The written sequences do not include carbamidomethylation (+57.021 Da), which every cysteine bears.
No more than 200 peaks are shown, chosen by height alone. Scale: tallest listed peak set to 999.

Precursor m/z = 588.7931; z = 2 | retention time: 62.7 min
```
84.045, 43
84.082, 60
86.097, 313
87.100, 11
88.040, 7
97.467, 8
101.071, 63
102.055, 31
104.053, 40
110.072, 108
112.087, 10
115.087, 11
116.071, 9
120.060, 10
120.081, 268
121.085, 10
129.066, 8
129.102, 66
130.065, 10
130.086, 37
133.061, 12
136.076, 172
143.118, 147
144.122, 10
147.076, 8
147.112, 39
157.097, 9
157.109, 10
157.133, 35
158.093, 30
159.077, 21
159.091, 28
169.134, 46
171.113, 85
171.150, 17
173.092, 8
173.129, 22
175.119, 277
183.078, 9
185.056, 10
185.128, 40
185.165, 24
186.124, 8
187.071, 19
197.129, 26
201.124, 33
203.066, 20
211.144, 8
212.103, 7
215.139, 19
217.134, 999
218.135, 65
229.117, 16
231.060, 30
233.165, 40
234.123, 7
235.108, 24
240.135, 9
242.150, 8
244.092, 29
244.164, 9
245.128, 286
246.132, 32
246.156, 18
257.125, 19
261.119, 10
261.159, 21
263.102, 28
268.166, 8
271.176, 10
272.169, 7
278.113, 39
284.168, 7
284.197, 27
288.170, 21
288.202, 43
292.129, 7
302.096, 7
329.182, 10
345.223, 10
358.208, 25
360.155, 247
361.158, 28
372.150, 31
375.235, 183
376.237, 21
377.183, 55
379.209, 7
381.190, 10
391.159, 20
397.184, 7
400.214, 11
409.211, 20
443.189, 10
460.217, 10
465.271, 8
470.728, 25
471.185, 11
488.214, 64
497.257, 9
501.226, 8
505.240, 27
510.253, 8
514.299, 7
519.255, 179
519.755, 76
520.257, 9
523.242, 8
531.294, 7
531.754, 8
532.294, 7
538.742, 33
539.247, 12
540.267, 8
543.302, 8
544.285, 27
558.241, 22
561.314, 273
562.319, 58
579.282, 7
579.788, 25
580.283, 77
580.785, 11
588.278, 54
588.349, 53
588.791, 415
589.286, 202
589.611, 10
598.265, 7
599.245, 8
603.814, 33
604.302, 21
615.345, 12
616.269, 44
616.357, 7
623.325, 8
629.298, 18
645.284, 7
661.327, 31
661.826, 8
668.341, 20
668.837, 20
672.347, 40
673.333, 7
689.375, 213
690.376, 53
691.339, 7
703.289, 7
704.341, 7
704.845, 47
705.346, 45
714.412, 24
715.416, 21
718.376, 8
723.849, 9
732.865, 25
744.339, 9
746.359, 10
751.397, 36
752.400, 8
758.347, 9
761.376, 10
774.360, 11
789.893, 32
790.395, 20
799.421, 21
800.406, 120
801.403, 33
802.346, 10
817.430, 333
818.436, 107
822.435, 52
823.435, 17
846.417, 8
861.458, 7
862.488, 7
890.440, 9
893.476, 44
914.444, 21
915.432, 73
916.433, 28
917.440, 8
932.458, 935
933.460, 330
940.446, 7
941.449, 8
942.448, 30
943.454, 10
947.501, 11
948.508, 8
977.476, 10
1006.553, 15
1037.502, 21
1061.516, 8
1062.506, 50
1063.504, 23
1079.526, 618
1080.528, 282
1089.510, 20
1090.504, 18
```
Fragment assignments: y1 +R = 175.119, y2 +L = 288.202, y3 +S = 375.235, y4 +W = 561.314, y5 +Q = 689.375, y6 +Q = 817.430, y7 +D = 932.458, y8 +F = 1079.526, y8(2+) = 540.267, b2 +PF = 245.128, b3 +D = 360.155, b4 +Q = 488.214, b5 +Q = 616.269, b6 +W = 802.346, y1-H2O = 157.109, y1-NH3 = 158.093, y2-NH3 = 271.176, y3-NH3 = 358.208, y4-H2O = 543.302, y4-NH3 = 544.285, y5-NH3 = 672.347, y6-H2O = 799.421, y6-NH3 = 800.406, y6-H2O(2+) = 400.214, y7-H2O = 914.444, y7-NH3 = 915.432, y8-H2O = 1061.516, y8-NH3 = 1062.506, y8-NH3(2+) = 531.754, b4-NH3 = 471.185, b5-H2O = 598.265, b5-NH3 = 599.245, a2 = 217.134, a4 = 460.217, a5 = 588.278, a6 = 774.360, p-H2O(2+) = 579.788, p-NH3(2+) = 580.283, p(2+) = 588.791, int. SL-CO = 173.129, int. SL = 201.124, int. FD-CO = 235.108, int. DQ = 244.092, int. QQ = 257.125, int. FD = 263.102, int. DQQ = 372.150, int. FDQ = 391.159, immonium Q-NH3 = 84.045, immonium L/I = 86.097, immonium D = 88.040, immonium Q = 101.071, immonium R-NH3 = 112.087, immonium F = 120.081, immonium W = 159.091, immonium L/I+i = 87.100, immonium F+i = 121.085, a2+i = 218.135, b2+i = 246.132, b3+i = 361.158, y3+i = 376.237, y4+i = 562.319, p-NH3(2+)+i = 580.785, y5+i = 690.376, y6-NH3+i = 801.403, y6+i = 818.436, y7-NH3+i = 916.433, y7-NH3+2i = 917.440, y7+i = 933.460, y8-NH3+i = 1063.504, y8+i = 1080.528
Best candidate: PFDQQWSLR, confident
Modified residues: none | Molecular formula: C54H77N15O15 | Explained intensity: 71% | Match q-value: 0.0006 | Order not shown by the fragments: none

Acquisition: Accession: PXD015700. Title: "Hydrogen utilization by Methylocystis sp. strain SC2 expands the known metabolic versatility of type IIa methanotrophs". The sample was prepared from Methylocystis hydrogenophila. Recorded for this sample: strain: SC2; material: cells. The proteins underwent trypsin digestion. Recorded on Q Exactive.